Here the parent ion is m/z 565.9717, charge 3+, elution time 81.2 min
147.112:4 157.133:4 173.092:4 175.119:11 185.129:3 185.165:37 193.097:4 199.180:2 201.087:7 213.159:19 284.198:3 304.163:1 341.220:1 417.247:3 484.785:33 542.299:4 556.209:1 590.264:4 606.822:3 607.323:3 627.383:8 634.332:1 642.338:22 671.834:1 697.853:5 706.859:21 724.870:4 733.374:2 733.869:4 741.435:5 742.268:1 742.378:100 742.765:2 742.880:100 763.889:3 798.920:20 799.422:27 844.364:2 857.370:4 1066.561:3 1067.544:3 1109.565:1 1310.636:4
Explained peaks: 175.119 = y1 +R, 304.163 = y2 +E, 417.247 = y3 +L, 627.383 = y5 +PL, 741.435 = y6 +N, 484.785 = y8++ +AR, 542.299 = y9++ +D, 606.822 = y10++ +E, 642.338 = y11++ +A, 706.859 = y12++ +E, 742.378 = y13++ +A, 798.920 = y14++ +L, 213.159 = b2 +VL, 284.198 = b3 +A, 1066.561 = y9-NH3, 697.853 = y12-H2O++, 733.374 = y13-H2O++, 733.869 = y13-NH3++, 185.165 = a2, 157.133 = int. LA-CO, 173.092 = int. AE-CO, 185.129 = int. LA, 201.087 = int. AE, 607.323 = y10++ M+1, 742.880 = y13++ M+1, 799.422 = y14++ M+1
Proposed peptide: VLAEAEDARNPLLER, probability 99%
Molecular formula: C72H122N22O25
Precursor mass error: -1.1 ppm
Matched intensity: 91%
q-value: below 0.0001
From protein: Polyphosphate kinase (ppk, A0A1Z3NAR5)
Protein's organism: Bdellovibrio bacteriovorus
Order taken from the database: A8-R9, P11-L12

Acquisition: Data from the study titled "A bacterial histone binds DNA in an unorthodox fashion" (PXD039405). Sample details: organism: Bdellovibrio bacteriovorus; material: cells; extract: whole cell extract; method: Q Exactive, HCD, 120 min gradient. Proteolysis was carried out with trypsin. Fragmentation by HCD.